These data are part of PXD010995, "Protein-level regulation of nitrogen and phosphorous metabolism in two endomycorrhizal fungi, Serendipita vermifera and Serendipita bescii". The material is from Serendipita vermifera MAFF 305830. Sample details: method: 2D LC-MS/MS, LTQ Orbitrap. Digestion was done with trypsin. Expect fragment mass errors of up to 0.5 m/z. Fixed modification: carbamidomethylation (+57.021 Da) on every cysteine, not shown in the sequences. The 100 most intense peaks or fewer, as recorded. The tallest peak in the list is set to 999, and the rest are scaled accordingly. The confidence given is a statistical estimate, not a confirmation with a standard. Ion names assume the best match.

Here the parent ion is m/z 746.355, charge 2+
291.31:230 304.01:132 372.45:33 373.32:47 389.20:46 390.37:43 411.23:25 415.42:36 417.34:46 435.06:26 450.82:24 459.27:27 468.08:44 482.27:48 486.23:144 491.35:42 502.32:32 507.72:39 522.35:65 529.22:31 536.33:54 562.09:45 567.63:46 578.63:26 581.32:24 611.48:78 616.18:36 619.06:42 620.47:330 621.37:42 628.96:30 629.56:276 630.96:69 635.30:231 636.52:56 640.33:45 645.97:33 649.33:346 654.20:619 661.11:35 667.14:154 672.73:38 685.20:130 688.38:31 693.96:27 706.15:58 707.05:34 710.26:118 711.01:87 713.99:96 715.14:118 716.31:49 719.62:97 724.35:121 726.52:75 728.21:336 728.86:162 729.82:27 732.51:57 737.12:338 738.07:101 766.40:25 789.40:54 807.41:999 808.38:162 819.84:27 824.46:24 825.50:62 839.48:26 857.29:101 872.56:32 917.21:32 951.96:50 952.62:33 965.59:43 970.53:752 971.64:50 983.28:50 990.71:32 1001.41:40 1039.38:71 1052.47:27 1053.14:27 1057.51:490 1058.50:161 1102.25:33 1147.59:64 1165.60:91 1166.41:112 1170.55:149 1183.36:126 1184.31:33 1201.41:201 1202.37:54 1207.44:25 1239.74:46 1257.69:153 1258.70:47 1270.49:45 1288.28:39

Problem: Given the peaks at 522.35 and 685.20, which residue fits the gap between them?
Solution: Gap: 162.85 | Match: tyrosine (Y) | Residue mass: 163.06

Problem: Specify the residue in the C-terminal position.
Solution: Lysine, written K.

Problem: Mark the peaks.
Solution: y3 +SGK = 291.31; y5 +TV = 491.35; y7 +GS = 635.30; y9 +GD = 807.41; y10 +Y = 970.53; y11 +S = 1057.51; y12 +L = 1170.55; y13 +S = 1257.69; y13^2+ = 629.56; b5 = 522.35; b6 +Y = 685.20; b8 +GD = 857.29; b10 +GS = 1001.41; b12 +TV = 1201.41; y4-17 = 373.32; y9-18 = 789.40; y13-18^2+ = 620.47; b3-18 = 304.01; b4-18 = 417.34; b6-18 = 667.14; b7-18 = 724.35; b8-18 = 839.48; b13-18 = 1270.49; parent-18^2+ = 737.12; y9 isotope = 808.38; y10 isotope = 971.64; y11 isotope = 1058.50; b12 isotope = 1202.37; y13 isotope = 1258.70

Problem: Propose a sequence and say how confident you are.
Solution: SFSLSYGDGSTVSGK [99%]